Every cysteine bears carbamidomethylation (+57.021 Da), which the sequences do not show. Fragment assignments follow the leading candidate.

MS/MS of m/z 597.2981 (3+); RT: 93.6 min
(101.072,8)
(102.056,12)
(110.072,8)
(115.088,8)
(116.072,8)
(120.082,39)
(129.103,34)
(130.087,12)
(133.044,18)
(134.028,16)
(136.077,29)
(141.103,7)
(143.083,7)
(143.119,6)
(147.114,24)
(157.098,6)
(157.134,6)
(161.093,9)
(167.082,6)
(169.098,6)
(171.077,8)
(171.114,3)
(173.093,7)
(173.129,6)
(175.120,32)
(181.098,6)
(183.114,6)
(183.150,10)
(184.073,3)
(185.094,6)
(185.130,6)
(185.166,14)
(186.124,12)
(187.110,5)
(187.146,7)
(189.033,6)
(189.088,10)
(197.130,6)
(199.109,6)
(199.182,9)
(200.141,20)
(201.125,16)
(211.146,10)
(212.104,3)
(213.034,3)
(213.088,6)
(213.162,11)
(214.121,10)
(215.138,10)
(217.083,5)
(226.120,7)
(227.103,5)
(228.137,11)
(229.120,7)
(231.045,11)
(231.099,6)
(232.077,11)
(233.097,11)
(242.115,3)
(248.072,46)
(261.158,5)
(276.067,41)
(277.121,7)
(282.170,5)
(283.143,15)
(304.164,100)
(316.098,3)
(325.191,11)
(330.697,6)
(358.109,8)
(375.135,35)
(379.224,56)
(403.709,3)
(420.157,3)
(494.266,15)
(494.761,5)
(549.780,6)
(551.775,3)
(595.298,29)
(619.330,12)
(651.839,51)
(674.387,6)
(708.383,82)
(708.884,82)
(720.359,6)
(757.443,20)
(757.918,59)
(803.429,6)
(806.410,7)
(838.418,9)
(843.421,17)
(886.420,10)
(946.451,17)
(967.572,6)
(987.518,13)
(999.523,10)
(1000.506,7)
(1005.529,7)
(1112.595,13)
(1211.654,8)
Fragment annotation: 175.12 y1 +R, 304.16 y2 +E, 720.36 y6, 946.45 y8 +PE, 595.30 y10++ +SR, 651.84 y11++ +L, 708.38 y12++ +L, 757.92 y13++ +V, 276.07 b2 +N[Deamidated]C, 375.14 b3 +V, 358.11 b3-NH3, 248.07 a2, 102.06 immonium E, 133.04 immonium C(cam), 708.88 y12++ isotope
Match: N[Deamidated]CVLLSRPEISTDER
Reliability: probable
Calculated mass: 1788.8676 Da | Intensity explained: 42% | Bond coverage: 8 of 14 | Protein match: Protein transport protein Sec24D (SEC24D, O94855) | Residues: 852-866 | Protein's organism: Homo sapiens | Stretches of unproven order: N1-C2, S6-R7, P8-E9, I10-D13

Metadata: The sample material stems from Homo sapiens. Recorded for this sample: method: Q Exactive, LC-MS/MS. The protease here was trypsin. Fragment ions were generated by HCD.